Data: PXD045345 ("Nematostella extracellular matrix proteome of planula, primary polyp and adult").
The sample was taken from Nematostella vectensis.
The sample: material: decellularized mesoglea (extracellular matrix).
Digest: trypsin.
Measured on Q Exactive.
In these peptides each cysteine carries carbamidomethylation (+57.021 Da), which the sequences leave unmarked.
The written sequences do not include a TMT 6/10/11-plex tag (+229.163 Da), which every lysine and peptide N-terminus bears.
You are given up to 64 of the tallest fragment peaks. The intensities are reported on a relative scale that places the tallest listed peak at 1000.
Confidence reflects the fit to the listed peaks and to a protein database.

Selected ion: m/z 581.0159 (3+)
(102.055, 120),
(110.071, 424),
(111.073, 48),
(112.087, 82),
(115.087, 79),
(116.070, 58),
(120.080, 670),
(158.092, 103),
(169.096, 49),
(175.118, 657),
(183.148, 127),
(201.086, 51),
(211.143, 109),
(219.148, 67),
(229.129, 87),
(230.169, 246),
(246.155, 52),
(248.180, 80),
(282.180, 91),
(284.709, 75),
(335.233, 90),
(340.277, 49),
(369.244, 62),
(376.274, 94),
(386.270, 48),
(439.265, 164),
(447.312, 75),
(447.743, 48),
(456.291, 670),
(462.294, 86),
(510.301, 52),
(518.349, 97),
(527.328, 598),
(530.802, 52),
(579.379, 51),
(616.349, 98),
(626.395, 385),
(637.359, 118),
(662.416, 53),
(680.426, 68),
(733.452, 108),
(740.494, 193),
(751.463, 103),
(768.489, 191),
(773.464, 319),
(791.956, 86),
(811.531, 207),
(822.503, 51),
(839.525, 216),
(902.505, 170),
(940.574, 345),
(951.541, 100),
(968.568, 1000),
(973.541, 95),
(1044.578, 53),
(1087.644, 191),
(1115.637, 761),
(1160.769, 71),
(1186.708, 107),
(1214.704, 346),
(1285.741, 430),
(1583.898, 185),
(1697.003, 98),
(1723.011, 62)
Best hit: RPLTAAEFVAPLAR
Certainty: confident
Precursor mass error: +0.5 ppm
Share of listed intensity explained: 80%
Bond coverage: 10 of 13
Organism: Nematostella vectensis
Precursor neutral mass: 1740.026 Da
Peaks accounted for:
(102.055, 120) immonium E,
(110.071, 424) ?,
(111.073, 48) ?,
(112.087, 82) immonium R-NH3,
(115.087, 79) ?,
(116.070, 58) ?,
(120.080, 670) immonium F,
(158.092, 103) y1-NH3,
(169.096, 49) AP internal,
(175.118, 657) y1,
(183.148, 127) PL-CO internal,
(201.086, 51) AE internal,
(211.143, 109) PL internal,
(219.148, 67) ?,
(229.129, 87) y2-NH3,
(230.169, 246) whole tag,
(246.155, 52) y2,
(248.180, 80) ?,
(282.180, 91) APL internal,
(284.709, 75) ?,
(335.233, 90) ?,
(340.277, 49) ?,
(369.244, 62) ?,
(376.274, 94) ?,
(386.270, 48) b1,
(439.265, 164) y4-NH3,
(447.312, 75) ?,
(447.743, 48) ?,
(456.291, 670) y4,
(462.294, 86) ?,
(510.301, 52) y5-NH3,
(518.349, 97) ?,
(527.328, 598) y5,
(530.802, 52) ?,
(579.379, 51) b3-NH3,
(616.349, 98) ?,
(626.395, 385) y6,
(637.359, 118) ?,
(662.416, 53) ?,
(680.426, 68) b4-NH3,
(733.452, 108) ?,
(740.494, 193) a5,
(751.463, 103) b5-NH3,
(768.489, 191) b5,
(773.464, 319) y7,
(791.956, 86) ?,
(811.531, 207) a6,
(822.503, 51) b6-NH3,
(839.525, 216) b6,
(902.505, 170) y8,
(940.574, 345) a7,
(951.541, 100) b7-NH3,
(968.568, 1000) b7,
(973.541, 95) y9,
(1044.578, 53) y10,
(1087.644, 191) a8,
(1115.637, 761) b8,
(1160.769, 71) ?,
(1186.708, 107) a9,
(1214.704, 346) b9,
(1285.741, 430) b10,
(1583.898, 185) ?,
(1697.003, 98) ?,
(1723.011, 62) ?